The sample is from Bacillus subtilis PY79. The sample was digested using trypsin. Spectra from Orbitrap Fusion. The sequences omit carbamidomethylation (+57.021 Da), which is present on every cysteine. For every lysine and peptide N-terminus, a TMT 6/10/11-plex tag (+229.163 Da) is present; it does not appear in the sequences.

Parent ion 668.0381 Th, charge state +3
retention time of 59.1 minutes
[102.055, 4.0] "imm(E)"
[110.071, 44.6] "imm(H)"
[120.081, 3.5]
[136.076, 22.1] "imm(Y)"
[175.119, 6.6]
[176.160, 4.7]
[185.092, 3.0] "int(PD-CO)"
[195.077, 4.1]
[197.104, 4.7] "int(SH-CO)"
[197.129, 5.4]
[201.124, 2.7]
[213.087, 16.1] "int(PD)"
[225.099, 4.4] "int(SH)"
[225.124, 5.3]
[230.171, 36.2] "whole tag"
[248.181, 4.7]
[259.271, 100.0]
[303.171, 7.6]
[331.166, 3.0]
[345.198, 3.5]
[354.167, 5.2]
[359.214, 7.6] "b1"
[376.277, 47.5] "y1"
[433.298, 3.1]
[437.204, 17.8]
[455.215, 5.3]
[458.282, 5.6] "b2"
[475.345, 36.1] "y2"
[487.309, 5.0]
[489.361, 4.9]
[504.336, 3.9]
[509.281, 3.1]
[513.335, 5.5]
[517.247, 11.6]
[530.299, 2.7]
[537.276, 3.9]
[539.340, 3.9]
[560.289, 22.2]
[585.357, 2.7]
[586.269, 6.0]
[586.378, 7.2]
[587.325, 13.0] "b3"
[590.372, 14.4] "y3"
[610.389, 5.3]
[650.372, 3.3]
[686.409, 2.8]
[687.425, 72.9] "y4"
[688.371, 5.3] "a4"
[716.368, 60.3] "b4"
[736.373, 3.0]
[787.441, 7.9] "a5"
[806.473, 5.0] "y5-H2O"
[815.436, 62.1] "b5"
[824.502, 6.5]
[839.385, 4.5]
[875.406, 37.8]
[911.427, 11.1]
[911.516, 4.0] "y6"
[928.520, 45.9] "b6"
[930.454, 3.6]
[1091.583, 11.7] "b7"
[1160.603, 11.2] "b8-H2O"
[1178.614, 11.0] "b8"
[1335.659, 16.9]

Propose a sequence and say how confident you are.
EVEEVLYSHPDVK
Posterior probability: 99%

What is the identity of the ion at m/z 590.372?
The ion observed at m/z 590.372 is y3. It represents the last 3 residues (DVK), charge 1+.

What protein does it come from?
Long-chain-fatty-acid--CoA ligase (lcfB, O07610), residues 427 to 439.